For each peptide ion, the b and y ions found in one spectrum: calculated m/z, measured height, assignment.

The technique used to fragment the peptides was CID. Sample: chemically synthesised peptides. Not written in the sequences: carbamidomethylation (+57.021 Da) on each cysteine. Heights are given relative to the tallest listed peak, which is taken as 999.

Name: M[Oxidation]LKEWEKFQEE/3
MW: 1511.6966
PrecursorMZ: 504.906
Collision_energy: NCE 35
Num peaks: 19
148.060 40 y1
261.127 639 b2
277.103 40 y2
352.675 30 b5^2
389.222 10 b3
405.162 20 y3
417.197 90 b6^2
481.244 50 b7^2
498.227 40 y7^2
518.264 20 b4
552.230 10 y4
554.778 20 b8^2
618.808 360 b9^2
626.796 50 y9^2
680.325 70 y5
683.338 999 y10^2
704.344 40 b5
809.368 10 y6
833.386 40 b6

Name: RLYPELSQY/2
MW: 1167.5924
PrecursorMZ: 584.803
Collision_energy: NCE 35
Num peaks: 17
182.081 130 y1
270.192 60 b2
310.140 150 y2
330.179 20 b5^2
386.721 250 b6^2
397.172 300 y3
430.237 350 b7^2
433.256 999 b3
494.267 320 b8^2
510.256 100 y4
530.309 20 b4
659.351 340 b5
736.351 739 y6
772.435 979 b6
859.467 390 b7
899.415 50 y7
987.526 609 b8

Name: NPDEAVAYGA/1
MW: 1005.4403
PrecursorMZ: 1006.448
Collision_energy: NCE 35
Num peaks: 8
456.173 10 b4
527.210 50 b5
626.278 220 b6
680.325 180 y7
697.315 370 b7
860.378 999 b8
892.405 40 y9
917.400 290 b9

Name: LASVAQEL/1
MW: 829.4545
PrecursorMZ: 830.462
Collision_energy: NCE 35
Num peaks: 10
261.145 10 y2
371.229 230 b4
389.203 190 y3
442.266 120 b5
460.240 140 y4
559.309 130 y5
570.325 440 b6
646.341 280 y6
699.367 999 b7
717.378 50 y7

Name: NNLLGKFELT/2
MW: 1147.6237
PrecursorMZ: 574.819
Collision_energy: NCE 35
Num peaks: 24
229.093 241 b2
233.150 121 y2
319.181 34 y5^2
342.177 896 b3
347.692 34 y6^2
362.192 34 y3
394.227 17 b7^2
404.234 52 y7^2
455.261 603 b4
458.748 155 b8^2
460.776 138 y8^2
509.261 224 y4
512.283 207 b5
515.290 999 b9^2
517.798 792 y9^2
637.356 172 y5
640.378 155 b6
694.377 999 y6
787.446 155 b7
807.461 964 y7
916.489 534 b8
920.545 207 y8
1029.573 396 b9
1034.588 34 y9

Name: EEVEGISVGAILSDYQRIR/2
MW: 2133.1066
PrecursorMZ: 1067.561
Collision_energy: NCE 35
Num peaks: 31
444.304 11 y3
544.225 23 b5
572.363 11 y4
582.330 11 y9^2
646.359 68 y11^2
657.309 23 b6
695.894 34 y12^2
735.426 806 y5
739.410 91 y13^2
744.341 23 b7
795.952 57 y14^2
824.462 999 y15^2
843.409 11 b8
850.453 45 y6
888.984 68 y16^2
900.431 11 b9
937.485 57 y7
938.518 726 y17^2
971.468 34 b10
1003.039 340 y18^2
1050.569 216 y8
1084.552 23 b11
1163.653 23 y9
1197.636 11 b12
1234.690 23 y10
1291.712 68 y11
1390.780 11 y12
1399.695 34 b14
1477.812 23 y13
1846.918 23 b17
1960.002 45 b18